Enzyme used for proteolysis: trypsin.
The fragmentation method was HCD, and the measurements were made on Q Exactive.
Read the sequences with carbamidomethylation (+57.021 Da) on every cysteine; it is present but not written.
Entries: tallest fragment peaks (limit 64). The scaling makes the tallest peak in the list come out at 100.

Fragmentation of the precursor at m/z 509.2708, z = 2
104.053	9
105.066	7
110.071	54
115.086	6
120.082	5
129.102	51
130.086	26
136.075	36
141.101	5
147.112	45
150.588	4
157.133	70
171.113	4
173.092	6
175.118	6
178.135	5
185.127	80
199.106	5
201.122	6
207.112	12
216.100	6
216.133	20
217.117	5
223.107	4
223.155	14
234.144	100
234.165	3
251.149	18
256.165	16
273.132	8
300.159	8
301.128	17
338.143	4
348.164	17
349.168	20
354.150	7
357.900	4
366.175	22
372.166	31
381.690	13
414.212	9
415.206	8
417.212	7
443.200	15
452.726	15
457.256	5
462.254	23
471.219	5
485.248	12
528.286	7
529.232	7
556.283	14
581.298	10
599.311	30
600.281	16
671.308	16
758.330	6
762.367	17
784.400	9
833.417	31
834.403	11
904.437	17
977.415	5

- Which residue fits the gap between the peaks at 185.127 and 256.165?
  Gap: 71.038 | Match: alanine (A) | Residue mass: 71.037

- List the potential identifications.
  LAAYHLDSK, probability 99%

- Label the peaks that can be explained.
  110.071 is imm H; 129.102 is y1-H2O; 130.086 is y1-NH3; 136.075 is imm Y; 147.112 is y1; 157.133 is a2; 185.127 is b2; 216.133 is y2-H2O; 217.117 is y2-NH3; 223.155 is int HL-CO; 234.144 is y2; 251.149 is int HL; 256.165 is b3; 273.132 is int YH-CO; 300.159 is y5++; 301.128 is int YH; 349.168 is y3; 366.175 is int HLD; 372.166 is int AYH; 381.690 is y6++; 414.212 is int YHL; 417.212 is y7++; 443.200 is int AAYH; 452.726 is y8++; 462.254 is y4; 485.248 is int AYHL; 528.286 is a5; 556.283 is b5; 581.298 is y5-H2O; 599.311 is y5; 762.367 is y6; 784.400 is b7; 833.417 is y7; 904.437 is y8

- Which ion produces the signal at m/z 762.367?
  That's y6 at m/z 762.367, in other words the last 6 residues (YHLDSK), charge 1+.